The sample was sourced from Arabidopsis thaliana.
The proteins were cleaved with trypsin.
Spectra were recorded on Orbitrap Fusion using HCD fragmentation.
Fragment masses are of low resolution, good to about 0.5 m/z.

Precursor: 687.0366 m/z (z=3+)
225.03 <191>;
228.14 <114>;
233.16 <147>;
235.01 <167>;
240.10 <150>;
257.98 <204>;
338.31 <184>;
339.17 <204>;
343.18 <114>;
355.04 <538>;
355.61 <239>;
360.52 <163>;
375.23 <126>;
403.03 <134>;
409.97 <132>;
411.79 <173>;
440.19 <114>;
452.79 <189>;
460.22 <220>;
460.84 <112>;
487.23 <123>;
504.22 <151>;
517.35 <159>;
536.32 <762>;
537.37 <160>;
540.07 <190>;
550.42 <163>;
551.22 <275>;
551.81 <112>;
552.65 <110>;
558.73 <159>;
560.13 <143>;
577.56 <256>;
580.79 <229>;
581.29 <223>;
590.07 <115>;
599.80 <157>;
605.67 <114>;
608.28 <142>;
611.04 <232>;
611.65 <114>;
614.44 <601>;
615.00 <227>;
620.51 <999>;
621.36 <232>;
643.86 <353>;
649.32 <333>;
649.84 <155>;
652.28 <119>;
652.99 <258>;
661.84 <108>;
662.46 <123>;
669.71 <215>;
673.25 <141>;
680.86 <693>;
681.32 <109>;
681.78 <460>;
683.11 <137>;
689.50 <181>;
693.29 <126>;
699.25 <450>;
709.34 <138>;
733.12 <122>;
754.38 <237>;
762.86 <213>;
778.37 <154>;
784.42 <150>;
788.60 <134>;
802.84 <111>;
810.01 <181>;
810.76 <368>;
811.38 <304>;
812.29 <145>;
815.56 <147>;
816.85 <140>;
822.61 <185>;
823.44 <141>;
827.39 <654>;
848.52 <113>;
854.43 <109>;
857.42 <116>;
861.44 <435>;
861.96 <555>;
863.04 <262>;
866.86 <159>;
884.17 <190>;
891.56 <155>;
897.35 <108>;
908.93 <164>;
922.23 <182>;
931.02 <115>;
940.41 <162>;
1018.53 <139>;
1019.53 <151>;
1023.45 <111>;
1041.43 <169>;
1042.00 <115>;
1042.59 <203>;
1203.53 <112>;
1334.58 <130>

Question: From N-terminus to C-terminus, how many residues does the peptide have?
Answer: It contains 17 residues.

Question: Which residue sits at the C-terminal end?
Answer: K (lysine).

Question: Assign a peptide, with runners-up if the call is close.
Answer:
1) LSHTNRLPVTIQYPYEK - confident

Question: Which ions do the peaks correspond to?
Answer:
338.31	b3
355.04	b6^2
411.79	b7^2 or b11^3
460.22	b8^2
536.32	y4
537.37	y4 iso1
620.51	y15^3
649.32	y16^3
680.86	b12^2
699.25	y5
709.34	b6
810.76	y13^2 or b14^2
827.39	y6
861.96	y14^2
940.41	y7
1018.53	b9
1041.43	y8

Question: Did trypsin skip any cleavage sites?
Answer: 1 missed, following R6.